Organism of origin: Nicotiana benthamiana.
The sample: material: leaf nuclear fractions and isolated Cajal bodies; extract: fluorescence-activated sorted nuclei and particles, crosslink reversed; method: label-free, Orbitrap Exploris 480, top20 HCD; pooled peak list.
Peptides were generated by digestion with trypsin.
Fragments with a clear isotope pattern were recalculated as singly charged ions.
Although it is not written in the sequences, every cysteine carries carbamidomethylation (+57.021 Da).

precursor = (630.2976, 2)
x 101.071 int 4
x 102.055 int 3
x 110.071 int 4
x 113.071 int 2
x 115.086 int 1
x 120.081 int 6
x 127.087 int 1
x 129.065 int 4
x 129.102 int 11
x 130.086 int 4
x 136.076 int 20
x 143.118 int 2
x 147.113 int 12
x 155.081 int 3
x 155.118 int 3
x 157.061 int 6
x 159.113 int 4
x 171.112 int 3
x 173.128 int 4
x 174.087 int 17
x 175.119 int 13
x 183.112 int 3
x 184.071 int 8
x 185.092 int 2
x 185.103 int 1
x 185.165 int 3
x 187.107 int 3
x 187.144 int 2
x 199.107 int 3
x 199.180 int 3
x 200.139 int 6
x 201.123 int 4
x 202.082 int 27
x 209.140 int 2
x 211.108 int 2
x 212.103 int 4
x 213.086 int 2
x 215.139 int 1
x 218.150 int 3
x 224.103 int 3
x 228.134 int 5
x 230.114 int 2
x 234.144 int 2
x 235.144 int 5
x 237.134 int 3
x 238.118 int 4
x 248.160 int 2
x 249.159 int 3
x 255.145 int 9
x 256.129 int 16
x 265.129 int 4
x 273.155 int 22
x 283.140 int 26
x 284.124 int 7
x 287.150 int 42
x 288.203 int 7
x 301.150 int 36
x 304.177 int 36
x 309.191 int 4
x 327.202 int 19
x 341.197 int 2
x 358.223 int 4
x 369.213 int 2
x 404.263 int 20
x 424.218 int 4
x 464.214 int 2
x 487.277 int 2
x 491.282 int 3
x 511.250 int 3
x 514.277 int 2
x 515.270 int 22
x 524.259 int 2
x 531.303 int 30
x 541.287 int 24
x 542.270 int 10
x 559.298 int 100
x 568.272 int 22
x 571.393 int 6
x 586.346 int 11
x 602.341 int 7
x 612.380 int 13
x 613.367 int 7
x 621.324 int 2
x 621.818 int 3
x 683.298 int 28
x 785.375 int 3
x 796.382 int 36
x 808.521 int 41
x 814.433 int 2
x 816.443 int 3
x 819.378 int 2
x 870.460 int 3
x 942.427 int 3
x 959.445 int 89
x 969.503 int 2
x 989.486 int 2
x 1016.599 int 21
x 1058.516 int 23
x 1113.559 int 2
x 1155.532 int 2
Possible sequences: {"NSVYLDGSNYK": "99%"}
Modified residues: none; Explained intensity: 39%; Cleavages seen: 8 of 10; Measured neutral mass: 1258.581 Da
Peak labels: 147.113: y1 +K, 424.218: y3 +NY, 511.250: y4 +S, 568.272: y5 +G, 683.298: y6 +D, 796.382: y7 +L, 959.445: y8 +Y, 1058.516: y9 +V, 202.082: b2 +NS, 301.150: b3 +V, 464.214: b4 +Y, 129.102: y1-H2O, 130.086: y1-NH3, 942.427: y8-NH3, 184.071: b2-H2O, 283.140: b3-H2O, 284.124: b3-NH3, 174.087: a2, 273.155: a3, 159.113: internal SV-CO, 187.107: internal SV, 136.076: imm Y